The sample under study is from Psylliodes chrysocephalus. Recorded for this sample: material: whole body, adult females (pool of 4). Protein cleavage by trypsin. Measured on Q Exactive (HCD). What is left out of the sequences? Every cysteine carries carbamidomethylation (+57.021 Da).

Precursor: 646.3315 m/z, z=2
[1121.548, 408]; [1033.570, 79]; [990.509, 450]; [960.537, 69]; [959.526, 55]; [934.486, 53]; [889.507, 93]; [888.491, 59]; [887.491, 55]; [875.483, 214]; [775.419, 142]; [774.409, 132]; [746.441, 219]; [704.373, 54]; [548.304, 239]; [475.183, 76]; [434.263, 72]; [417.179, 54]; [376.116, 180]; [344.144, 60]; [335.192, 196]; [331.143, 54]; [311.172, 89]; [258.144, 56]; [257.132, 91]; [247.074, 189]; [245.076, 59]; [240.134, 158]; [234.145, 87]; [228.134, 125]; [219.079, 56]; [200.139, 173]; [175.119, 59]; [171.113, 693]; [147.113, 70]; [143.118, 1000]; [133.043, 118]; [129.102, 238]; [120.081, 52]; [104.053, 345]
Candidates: {"AVMDEVVNVTSK": "near certain"}
PTMs: none; Elemental formula: C54H94N14O20S; Monoisotopic mass: 1290.6490 Da; Intensity explained: 74%; Bonds covered: 9 of 11; Precursor neutral mass: 1290.648 Da; Stretches of unproven order: A1-V2
Fragment annotation:
  104.053 imm(M)
  129.102 y1-18
  143.118 a2
  147.113 y1
  171.113 b2
  219.079 internal MD-28
  234.145 y2
  245.076 internal DE
  247.074 internal MD
  335.192 y3
  344.144 internal DEV
  376.116 internal MDE
  417.179 b4
  434.263 y4
  475.183 internal VMDE
  548.304 y5
  746.441 y7
  875.483 y8
  990.509 y9
  1121.548 y10